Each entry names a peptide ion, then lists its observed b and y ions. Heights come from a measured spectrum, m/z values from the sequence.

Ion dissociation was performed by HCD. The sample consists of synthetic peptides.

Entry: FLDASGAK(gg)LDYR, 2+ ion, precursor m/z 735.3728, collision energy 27
175.12 12 y1
261.16 33 b2
338.18 76 y2
376.19 57 b3
447.22 14 b4
453.21 18 y3
468.75 2 y7 2+
512.26 15 y8 2+
534.26 7 b5
547.78 11 y9 2+
566.29 24 y4
591.28 3 b6
605.30 46 y10 2+
661.84 20 y11 2+
662.31 12 b7
808.43 33 y5
879.47 22 y6
904.45 11 b8
936.49 86 y7
1017.54 10 b9
1023.52 100 y8
1094.56 40 y9
1132.56 23 b10
1209.59 96 y10
1322.67 5 y11

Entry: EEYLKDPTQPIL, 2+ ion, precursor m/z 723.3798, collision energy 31
132.10 5 y1
245.19 15 y2
259.09 34 b2
342.24 100 y3
422.16 22 b3
488.73 3 b8 2+
535.24 14 b4
552.76 8 b9 2+
601.29 6 b10 2+
663.33 3 b5
668.40 5 y6
778.36 22 b6
783.42 4 y7
875.41 3 b7
911.52 16 y8
976.46 7 b8
1024.60 9 y9
1104.52 68 b9
1187.67 10 y10

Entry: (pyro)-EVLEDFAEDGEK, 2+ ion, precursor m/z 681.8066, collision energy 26
147.11 10 y1
211.11 6 b2
276.16 1 y2
324.19 49 b3
333.18 13 y3
398.18 2 y7 2+
448.20 21 y4
453.23 12 b4
520.21 2 y9 2+
568.26 27 b5
576.76 13 y10 2+
577.25 29 y5
648.28 63 y6
715.33 6 b6
786.37 2 b7
795.35 49 y7
910.38 100 y8
1039.42 42 y9
1152.51 2 y10